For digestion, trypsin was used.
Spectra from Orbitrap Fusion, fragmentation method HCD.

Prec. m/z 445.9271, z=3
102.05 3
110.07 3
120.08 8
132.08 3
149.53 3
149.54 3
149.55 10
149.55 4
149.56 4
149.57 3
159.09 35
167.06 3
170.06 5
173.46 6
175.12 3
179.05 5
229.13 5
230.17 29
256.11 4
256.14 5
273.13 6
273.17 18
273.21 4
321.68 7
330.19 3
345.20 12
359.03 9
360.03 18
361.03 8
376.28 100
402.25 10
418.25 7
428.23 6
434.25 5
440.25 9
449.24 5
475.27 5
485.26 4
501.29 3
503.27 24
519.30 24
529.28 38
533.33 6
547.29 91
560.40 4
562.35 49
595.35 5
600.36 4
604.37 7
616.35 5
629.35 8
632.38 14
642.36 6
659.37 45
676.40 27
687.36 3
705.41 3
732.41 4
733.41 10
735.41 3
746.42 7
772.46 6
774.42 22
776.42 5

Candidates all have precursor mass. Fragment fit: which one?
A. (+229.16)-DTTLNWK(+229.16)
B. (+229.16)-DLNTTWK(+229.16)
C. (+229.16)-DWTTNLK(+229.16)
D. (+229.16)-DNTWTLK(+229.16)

A, that is, (+229.16)-DTTLNWK(+229.16).

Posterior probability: 95%
Fragment annotation:
immonium W	159.09
whole tag	230.17
y2-17^2+	273.17
y3-17^2+	330.19
b1	345.20
y1	376.28
a2	418.25
b2-18	428.23
prec-17^3+	440.25
a3	519.30
b3-18	529.28
b3	547.29
y2	562.35
b4-18	642.36
y3-17	659.37
y3	676.40
a5	746.42
y4-17	772.46
b5	774.42